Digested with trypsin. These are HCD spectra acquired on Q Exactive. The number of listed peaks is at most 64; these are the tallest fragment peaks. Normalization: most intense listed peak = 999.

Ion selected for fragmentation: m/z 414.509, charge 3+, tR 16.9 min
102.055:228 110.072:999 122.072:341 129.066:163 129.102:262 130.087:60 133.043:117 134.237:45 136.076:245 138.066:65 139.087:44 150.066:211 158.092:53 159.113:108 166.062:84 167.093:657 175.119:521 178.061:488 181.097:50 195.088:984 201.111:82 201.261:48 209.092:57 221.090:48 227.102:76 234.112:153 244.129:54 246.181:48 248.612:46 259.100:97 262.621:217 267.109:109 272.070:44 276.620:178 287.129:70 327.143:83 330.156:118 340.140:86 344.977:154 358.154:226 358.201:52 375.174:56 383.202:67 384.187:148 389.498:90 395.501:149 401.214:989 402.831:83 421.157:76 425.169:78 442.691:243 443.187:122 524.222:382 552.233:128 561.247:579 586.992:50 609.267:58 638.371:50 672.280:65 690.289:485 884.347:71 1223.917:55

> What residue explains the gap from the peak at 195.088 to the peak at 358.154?
The spacing comes out at 163.066. That corresponds to tyrosine (Y), residue mass 163.063.

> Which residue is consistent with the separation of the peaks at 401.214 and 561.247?
The spacing of 160.033 matches cysteine (C) with carbamidomethylation, whose residue mass is 160.031.

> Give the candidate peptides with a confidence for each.
GHYGHEC[+57.0215]PER
Posterior probability: 0.99

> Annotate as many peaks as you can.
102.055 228 imm. E
110.072 999 imm. H
122.072 341 unassigned
129.066 163 unassigned
129.102 262 unassigned
130.087 60 unassigned
133.043 117 imm. C(cam)
134.237 45 unassigned
136.076 245 imm. Y
138.066 65 unassigned
139.087 44 unassigned
150.066 211 unassigned
158.092 53 y1-NH3
159.113 108 unassigned
166.062 84 unassigned
167.093 657 a2
175.119 521 y1
178.061 488 unassigned
181.097 50 unassigned
195.088 984 b2
201.111 82 y3++
201.261 48 unassigned
209.092 57 int PE-H2O
221.090 48 unassigned
227.102 76 int PE
234.112 153 unassigned
244.129 54 unassigned
246.181 48 unassigned
248.612 46 unassigned
259.100 97 unassigned
262.621 217 unassigned
267.109 109 int HE
272.070 44 unassigned
276.620 178 b5++
287.129 70 unassigned
327.143 83 unassigned
330.156 118 a3
340.140 86 b3-H2O
344.977 154 unassigned
358.154 226 b3
358.201 52 unassigned
375.174 56 unassigned
383.202 67 y3-H2O
384.187 148 y3-NH3
389.498 90 unassigned
395.501 149 y9+++
401.214 989 y3
402.831 83 unassigned
421.157 76 b7++
425.169 78 unassigned
442.691 243 y7++
443.187 122 unassigned
524.222 382 y8++
552.233 128 b5
561.247 579 y4
586.992 50 unassigned
609.267 58 unassigned
638.371 50 unassigned
672.280 65 y5-H2O
690.289 485 y5
884.347 71 unassigned
1223.917 55 unassigned